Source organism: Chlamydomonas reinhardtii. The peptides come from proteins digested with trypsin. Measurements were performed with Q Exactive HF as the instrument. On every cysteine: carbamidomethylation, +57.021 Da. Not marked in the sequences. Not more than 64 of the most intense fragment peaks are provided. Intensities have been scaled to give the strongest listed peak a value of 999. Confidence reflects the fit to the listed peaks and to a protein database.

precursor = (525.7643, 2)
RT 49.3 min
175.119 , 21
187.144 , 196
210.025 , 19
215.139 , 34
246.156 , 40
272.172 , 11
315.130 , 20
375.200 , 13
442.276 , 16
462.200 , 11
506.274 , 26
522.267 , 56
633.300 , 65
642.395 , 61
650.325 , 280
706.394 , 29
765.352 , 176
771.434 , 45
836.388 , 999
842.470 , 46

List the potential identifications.
TIADQFEAR 0.99

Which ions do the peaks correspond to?
m/z 175.119: y1
m/z 187.144: a2
m/z 215.139: b2
m/z 246.156: y2
m/z 315.130: internal ADQ
m/z 375.200: y3
m/z 462.200: internal ADQF
m/z 522.267: y4
m/z 633.300: y5-NH3
m/z 650.325: y5
m/z 765.352: y6
m/z 836.388: y7

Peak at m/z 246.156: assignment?
m/z 246.156 is due to y2, that is, the last 2 residues (AR), charge 1+.

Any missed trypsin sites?
No.

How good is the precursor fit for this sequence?
Using the theoretical m/z of 525.7644, one obtains an error of -0.1 ppm.